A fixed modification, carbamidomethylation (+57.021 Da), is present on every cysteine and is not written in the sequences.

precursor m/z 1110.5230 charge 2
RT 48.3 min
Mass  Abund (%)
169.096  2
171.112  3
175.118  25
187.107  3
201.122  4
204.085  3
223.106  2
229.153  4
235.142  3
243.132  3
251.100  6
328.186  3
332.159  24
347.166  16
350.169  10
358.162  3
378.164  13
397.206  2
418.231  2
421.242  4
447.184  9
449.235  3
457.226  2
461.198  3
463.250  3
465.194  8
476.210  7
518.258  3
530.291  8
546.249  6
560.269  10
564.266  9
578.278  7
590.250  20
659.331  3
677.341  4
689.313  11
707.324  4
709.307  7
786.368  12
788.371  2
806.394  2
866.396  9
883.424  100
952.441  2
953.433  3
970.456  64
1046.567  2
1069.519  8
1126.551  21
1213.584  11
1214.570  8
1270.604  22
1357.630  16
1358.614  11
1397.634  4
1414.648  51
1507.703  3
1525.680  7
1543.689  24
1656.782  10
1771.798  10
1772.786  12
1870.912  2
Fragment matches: 175.12 y1, 347.17 y3, 476.21 y4, 590.25 y5, 689.31 y6, 786.37 y7, 883.42 y8, 970.46 y9, 1069.52 y10, 1126.55 y11, 1213.58 y12, 1270.60 y13, 1357.63 y14, 1414.65 y15, 1543.69 y16, 1656.78 y17, 1771.80 y18, 187.11 b2, 350.17 b3, 449.24 b4, 564.27 b5, 677.34 b6, 806.39 b7, 866.40 y8-17, 952.44 y9-18, 953.43 y9-17, 1397.63 y15-17, 1525.68 y16-18, 169.10 b2-18, 332.16 b3-18, 546.25 b5-18, 659.33 b6-18, 788.37 b7-18, 421.24 a4, 223.11 internal SY-28, 243.13 internal LE, 251.10 internal SY, 328.19 internal VDL, 358.16 internal DLE, 378.16 internal YVD, 457.23 internal VDLE, 465.19 internal SYVD
Suggested sequence: VSYVDLEGSGSGVSPPVNEGDR [0.99]
Modifications: none
Error: -1.2 ppm
Explained intensity: 83%
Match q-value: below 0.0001
From protein: Uncharacterized protein (PHATRDRAFT_44821, B7FVR9)
Organism: Phaeodactylum tricornutum
Measured neutral mass: 2219.031 Da

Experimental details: Taxonomy: Phaeodactylum tricornutum. Recorded for this sample: material: cells. Proteins were digested with trypsin. Instrument: Q Exactive Plus.